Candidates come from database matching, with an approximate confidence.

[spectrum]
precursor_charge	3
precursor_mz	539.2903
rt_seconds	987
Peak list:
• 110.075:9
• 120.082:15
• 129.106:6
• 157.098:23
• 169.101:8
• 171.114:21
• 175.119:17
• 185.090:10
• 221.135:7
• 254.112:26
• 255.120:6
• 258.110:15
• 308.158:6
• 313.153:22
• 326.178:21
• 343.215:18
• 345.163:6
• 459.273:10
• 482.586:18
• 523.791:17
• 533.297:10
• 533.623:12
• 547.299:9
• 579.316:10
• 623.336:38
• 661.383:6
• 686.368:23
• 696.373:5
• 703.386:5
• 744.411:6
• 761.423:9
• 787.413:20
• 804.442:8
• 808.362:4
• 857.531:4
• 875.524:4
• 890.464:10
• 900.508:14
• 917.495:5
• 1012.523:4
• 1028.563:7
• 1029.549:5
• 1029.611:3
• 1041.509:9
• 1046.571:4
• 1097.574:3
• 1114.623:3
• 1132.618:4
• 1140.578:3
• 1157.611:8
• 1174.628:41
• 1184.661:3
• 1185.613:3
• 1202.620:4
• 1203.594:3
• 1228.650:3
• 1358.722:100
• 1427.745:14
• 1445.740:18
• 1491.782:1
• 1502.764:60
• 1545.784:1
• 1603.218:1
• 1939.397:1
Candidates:
1. LGSP(ox)AQELTFGRPAR, strong, 90%
Monoisotopic mass: 1614.8478 Da
Share of listed intensity explained: 73%
Bond coverage: 11 of 14
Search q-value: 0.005
Measured neutral mass: 1614.849 Da
Order not fixed by the main ion series: F10-R12, P13-A14
Identified fragments:
* 120.082 = immonium F
* 157.098 = internal-P(ox)A-CO
* 171.114 = b(2)
* 175.119 = y(1)
* 185.090 = internal-P(ox)A
* 258.110 = internal-QE
* 326.178 = y(3)-NH3
* 343.215 = y(3)
* 459.273 = y(8) 2+
* 482.586 = y(13) 3+
* 523.791 = y(9) 2+
* 533.623 = parent-NH3 3+
* 579.316 = y(10)-NH3 2+
* 623.336 = y(11) 2+
* 686.368 = y(6)-NH3
* 703.386 = y(6)
* 787.413 = y(7)-NH3
* 804.442 = y(7)
* 900.508 = y(8)-NH3
* 1028.563 = y(9)-H2O
* 1029.549 = y(9)-NH3
* 1046.571 = y(9)
* 1157.611 = y(10)-NH3
* 1174.628 = y(10)
* 1228.650 = y(11)-NH3
* 1358.722 = y(12)
* 1427.745 = y(13)-H2O
* 1445.740 = y(13)
* 1502.764 = y(14)

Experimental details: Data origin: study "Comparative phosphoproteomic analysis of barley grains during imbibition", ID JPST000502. Sample details: organism: Hordeum vulgare; strain: Golden Promise; material: embryo; extract: phosphopeptide enrichment (HAMMOC, titania). The peptides result from digestion with trypsin. Recorded on TripleTOF 5600.